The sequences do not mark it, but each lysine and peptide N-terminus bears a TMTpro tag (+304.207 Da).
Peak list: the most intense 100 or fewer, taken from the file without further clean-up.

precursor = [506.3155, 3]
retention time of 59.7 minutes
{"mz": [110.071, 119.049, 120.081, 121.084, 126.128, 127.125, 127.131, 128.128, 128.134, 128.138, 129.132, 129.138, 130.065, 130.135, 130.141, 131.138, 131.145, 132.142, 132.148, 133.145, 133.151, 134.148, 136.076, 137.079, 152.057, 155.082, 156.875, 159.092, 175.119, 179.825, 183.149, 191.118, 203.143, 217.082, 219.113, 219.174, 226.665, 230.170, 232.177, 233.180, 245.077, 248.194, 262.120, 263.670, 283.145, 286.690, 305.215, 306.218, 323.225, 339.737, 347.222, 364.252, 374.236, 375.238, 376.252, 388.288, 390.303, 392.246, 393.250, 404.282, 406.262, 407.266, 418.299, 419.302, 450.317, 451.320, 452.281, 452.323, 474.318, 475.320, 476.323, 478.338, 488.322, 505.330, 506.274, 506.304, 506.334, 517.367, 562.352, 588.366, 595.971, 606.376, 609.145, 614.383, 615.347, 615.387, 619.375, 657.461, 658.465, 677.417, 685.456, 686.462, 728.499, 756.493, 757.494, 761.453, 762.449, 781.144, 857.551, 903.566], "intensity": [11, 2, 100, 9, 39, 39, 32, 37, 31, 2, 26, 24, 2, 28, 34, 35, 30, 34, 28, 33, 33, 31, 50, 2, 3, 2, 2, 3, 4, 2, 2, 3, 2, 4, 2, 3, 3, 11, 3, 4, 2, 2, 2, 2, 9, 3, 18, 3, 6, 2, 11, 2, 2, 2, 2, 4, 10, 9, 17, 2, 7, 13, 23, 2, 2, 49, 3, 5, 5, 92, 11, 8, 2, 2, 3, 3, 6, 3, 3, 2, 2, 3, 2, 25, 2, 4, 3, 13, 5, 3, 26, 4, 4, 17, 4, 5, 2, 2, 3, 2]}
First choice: LGPLAFYK
Probability: 0.99
PTMs: only the fixed ones
Molecular formula: C62[13C]14H119N11[15N]4O16
Matched intensity: 82%
From protein: Mitochondrial dicarboxylate carrier (SLC25A10, Q9UBX3)
Organism: Homo sapiens
Fragment assignments: 120.081 immonium F | 475.320 b2 | 136.076 immonium Y | 451.320 y1 | 127.125 tag reporter | 126.128 tag reporter | 128.128 tag reporter | 131.138 tag reporter | 132.142 tag reporter | 130.141 tag reporter | 133.151 tag reporter | 133.145 tag reporter | 127.131 tag reporter | 128.134 tag reporter | 134.148 tag reporter | 131.145 tag reporter | 132.148 tag reporter | 130.135 tag reporter | 129.132 tag reporter | 685.456 b4 | 614.383 y2 | 129.138 tag reporter | 418.299 b1 | 305.215 cleaved tag | 756.493 b5 | 657.461 a4 | 476.323 b2 iso1 | 390.303 a1 | 121.084 immonium F iso1 | 658.465 a4 iso1 | 452.323 y1 iso1 | 761.453 y3 | 728.499 a5 | 686.462 b4 iso1 | 615.387 y2 iso1 | 757.494 b5 iso1 | 191.118 internal-AF-CO | 306.218 cleaved tag iso1 | 137.079 immonium Y iso1 | 128.138 tag reporter | 219.113 internal-AF | 155.082 internal-GP | 419.302 b1 iso1 | 903.566 b6

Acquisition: The material is from Homo sapiens. The sample: strain: LNCaP; material: nuclear lysate. enzyme=trypsin. The instrument was Orbitrap Exploris 480, and the fragmentation method was HCD.